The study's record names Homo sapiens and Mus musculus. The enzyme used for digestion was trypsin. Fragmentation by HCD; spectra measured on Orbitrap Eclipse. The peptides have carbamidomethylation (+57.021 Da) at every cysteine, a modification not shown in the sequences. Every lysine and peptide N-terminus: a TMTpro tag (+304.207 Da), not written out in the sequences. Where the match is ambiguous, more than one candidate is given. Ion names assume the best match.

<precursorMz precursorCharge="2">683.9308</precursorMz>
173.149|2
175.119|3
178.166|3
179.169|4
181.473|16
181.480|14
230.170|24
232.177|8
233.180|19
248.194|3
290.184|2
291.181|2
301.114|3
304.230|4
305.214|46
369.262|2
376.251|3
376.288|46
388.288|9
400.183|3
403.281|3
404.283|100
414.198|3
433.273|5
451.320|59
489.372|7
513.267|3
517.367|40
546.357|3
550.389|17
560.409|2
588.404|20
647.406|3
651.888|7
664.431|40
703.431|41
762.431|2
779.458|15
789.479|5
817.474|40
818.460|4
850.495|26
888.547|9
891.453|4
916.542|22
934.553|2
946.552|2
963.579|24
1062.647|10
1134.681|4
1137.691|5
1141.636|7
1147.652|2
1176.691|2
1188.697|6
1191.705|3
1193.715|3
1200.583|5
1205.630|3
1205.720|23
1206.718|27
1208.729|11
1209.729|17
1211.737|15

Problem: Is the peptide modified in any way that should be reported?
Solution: No reportable modification.

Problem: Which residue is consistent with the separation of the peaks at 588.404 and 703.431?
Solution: The spacing comes out at 115.027. That corresponds to aspartate (D), residue mass 115.027.

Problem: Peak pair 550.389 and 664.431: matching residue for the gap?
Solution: For a gap of 114.042, the match is asparagine (N), with residue mass 114.043.

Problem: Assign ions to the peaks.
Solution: ADN internal at 301.11, whole tag at 305.21, a1+ at 376.29, ADNV internal at 400.18, b1+ at 404.28, IADN internal at 414.20, y1+ at 451.32, a2+ at 489.37, b2+ at 517.37, y2+ at 550.39, a3+ at 560.41, b3+ at 588.40, y3-NH3+ at 647.41, y3+ at 664.43, b4+ at 703.43, y4-NH3+ at 762.43, y4+ at 779.46, a5+ at 789.48, b5+ at 817.47, y5+ at 850.50, a6+ at 888.55, b6+ at 916.54, y6-NH3+ at 946.55, y6+ at 963.58

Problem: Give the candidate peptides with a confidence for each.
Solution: {"VIADNVK": 0.99}